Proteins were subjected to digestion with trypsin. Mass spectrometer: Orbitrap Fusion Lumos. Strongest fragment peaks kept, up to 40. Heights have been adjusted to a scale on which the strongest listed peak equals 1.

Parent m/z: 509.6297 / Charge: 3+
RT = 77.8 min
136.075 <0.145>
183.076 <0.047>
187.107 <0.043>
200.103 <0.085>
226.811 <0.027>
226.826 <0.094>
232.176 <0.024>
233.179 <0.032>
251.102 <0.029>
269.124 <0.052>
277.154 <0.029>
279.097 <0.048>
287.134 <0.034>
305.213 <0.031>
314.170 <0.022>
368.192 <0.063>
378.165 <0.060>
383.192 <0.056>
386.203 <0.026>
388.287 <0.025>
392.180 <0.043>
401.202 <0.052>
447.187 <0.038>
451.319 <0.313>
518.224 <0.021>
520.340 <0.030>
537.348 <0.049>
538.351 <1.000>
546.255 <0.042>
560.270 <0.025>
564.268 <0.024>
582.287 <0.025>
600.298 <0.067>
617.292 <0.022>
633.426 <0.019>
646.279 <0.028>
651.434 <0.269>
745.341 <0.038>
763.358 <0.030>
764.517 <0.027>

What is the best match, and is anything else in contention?
- AQSVVDYLISK[TMTpro] - 99%

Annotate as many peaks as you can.
136.075 Imm-Y | 183.076 b2-NH3 | 187.107 int(SV) | 200.103 b2 | 251.102 int(DY-CO) | 269.124 b3-H2O | 277.154 int(YL) | 279.097 int(DY) | 287.134 b3 | 305.213 cleaved tag | 314.170 int(VVD) | 368.192 b4-H2O | 378.165 int(VDY) | 386.203 b4 | 392.180 int(DYL) | 401.202 int(SVVD) | 451.319 y1 | 520.340 y2-H2O | 538.351 y2 | 582.287 b6-H2O | 600.298 b6 | 633.426 y3-H2O | 651.434 y3 | 763.358 b7 | 764.517 y4